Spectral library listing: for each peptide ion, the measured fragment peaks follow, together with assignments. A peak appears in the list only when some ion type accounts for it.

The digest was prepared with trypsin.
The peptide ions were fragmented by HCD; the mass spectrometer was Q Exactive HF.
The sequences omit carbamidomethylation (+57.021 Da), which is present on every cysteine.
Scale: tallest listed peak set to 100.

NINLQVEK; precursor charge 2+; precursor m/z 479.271
- 129.103 | 15 y1-H2O;
- 130.086 | 7 y1-NH3;
- 147.112 | 17 y1;
- 200.139 | 100 a2;
- 211.108 | 2 b2-NH3;
- 228.134 | 19 b2;
- 258.144 | 7 y2-H2O;
- 276.154 | 4 y2;
- 342.176 | 3 b3;
- 357.214 | 2 y3-H2O;
- 375.223 | 13 y3;
- 455.258 | 4 b4;
- 485.277 | 3 y4-H2O;
- 486.255 | 2 y4-NH3;
- 503.282 | 10 y4;
- 616.367 | 15 y5;
- 730.409 | 71 y6
Chance of being right: 99%

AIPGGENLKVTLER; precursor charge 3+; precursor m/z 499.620
- 155.081 | 6 int. PG;
- 157.133 | 93 a2;
- 175.119 | 18 y1;
- 183.149 | 6 int. IP-CO;
- 185.128 | 31 b2;
- 187.144 | 62 int. TL-CO;
- 211.144 | 9 int. IP;
- 215.139 | 9 int. TL;
- 341.146 | 6 int. PGGE;
- 438.245 | 78 y12+++;
- 455.189 | 9 int. PGGEN;
- 518.293 | 46 y4;
- 568.270 | 17 int. PGGENL;
- 579.830 | 6 y10++;
- 608.340 | 75 y11++;
- 617.364 | 49 y5;
- 656.865 | 100 y12++;
- 745.454 | 20 y6
Chance of being right: 99%

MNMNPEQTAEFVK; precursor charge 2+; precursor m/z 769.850
- 101.071 | 2 Imm-Q;
- 102.055 | 2 Imm-E;
- 104.053 | 26 Imm-M;
- 120.081 | 5 Imm-F;
- 129.102 | 8 y1-H2O;
- 130.087 | 3 y1-NH3;
- 147.112 | 12 y1;
- 218.096 | 9 a2;
- 227.102 | 3 int. PE;
- 229.063 | 9 b2-NH3;
- 246.090 | 93 b2;
- 246.180 | 8 y2;
- 355.162 | 8 int. PEQ;
- 360.134 | 9 int. NMN;
- 377.129 | 17 b3;
- 393.247 | 8 y3;
- 474.148 | 7 b4-NH3;
- 491.174 | 14 b4;
- 522.298 | 4 y4;
- 524.769 | 14 y9++;
- 593.334 | 5 y5;
- 656.288 | 3 int. PEQTAE;
- 694.378 | 11 y6;
- 822.435 | 9 y7;
- 1048.531 | 100 y9;
- 1162.574 | 20 y10;
- 1293.611 | 12 y11
Chance of being right: 99%

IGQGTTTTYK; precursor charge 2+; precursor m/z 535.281
- 101.071 | 32 Imm-Q;
- 129.102 | 31 y1-H2O;
- 130.086 | 15 y1-NH3;
- 143.118 | 10 a2;
- 147.113 | 47 y1;
- 171.113 | 32 b2;
- 310.174 | 9 y2;
- 411.223 | 13 y3;
- 441.219 | 40 y8-H2O++;
- 512.271 | 13 y4;
- 526.759 | 8 prec-NH3++;
- 714.365 | 16 y6;
- 771.388 | 80 y7;
- 882.423 | 10 y8-NH3;
- 939.437 | 13 y9-NH3;
- 956.477 | 100 y9
Chance of being right: 99%